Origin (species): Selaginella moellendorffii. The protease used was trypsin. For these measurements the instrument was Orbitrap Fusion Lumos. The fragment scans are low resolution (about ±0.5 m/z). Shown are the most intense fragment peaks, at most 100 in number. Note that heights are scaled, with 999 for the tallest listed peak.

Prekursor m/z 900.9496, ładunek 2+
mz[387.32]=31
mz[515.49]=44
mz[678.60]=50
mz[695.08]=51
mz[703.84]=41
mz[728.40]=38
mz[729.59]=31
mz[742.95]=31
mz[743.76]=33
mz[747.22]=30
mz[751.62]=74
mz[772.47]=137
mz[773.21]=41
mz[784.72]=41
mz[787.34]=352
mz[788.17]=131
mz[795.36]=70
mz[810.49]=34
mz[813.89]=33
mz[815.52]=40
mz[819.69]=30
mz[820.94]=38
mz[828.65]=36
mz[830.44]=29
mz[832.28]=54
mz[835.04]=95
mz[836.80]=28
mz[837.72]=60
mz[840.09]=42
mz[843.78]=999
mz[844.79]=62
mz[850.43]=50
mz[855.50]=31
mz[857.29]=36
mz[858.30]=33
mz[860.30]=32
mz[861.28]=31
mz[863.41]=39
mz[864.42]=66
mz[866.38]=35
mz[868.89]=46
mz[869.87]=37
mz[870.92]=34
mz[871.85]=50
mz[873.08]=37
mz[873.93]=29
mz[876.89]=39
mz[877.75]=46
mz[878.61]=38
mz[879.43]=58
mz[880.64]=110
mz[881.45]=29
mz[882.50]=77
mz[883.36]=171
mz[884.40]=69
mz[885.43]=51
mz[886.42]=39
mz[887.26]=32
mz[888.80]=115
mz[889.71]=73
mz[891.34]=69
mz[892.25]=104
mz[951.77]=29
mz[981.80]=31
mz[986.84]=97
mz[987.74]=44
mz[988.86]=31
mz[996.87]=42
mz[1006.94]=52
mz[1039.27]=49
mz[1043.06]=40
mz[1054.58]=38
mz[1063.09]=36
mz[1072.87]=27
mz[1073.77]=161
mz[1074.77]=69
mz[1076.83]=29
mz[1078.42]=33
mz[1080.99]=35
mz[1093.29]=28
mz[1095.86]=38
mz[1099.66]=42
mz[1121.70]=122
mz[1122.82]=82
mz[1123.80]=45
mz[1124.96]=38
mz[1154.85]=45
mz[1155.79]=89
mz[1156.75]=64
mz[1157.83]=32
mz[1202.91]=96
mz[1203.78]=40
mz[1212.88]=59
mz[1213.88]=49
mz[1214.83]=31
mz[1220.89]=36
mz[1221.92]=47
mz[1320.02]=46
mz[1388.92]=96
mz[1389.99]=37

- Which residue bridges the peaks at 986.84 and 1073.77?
  Taking the difference yields 86.93, in agreement with serine (S), residue mass 87.03.

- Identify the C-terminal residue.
  Arginine [R].

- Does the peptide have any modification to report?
  No, none to report.

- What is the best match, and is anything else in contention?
  1) DPSLWESPNLFKPDR: 0.99

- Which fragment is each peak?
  {"y3": 387.32, "y4": 515.49, "b7": 815.52, "y14++": 843.78, "precursor-H2O++": 892.25, "y8": 986.84, "y8 isotope": 987.74, "y9": 1073.77, "y9 isotope": 1074.77, "b10-H2O": 1121.70, "b10-H2O isotope": 1122.82, "y10": 1202.91, "y10 isotope": 1203.78, "y11": 1388.92, "y11 isotope": 1389.99}

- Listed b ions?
  b7.

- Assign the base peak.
  The peak at m/z 843.78 is y14++: the last 14 residues (PSLWESPNLFKPDR), charge 2+.

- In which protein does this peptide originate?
  Cytochrome P450-dependent monooxygenase (B2XCJ5), residues 387 to 401 (other genes whose proteins hold it: 2).

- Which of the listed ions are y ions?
  y3, y4, y8, y9, y10, y11 and y14.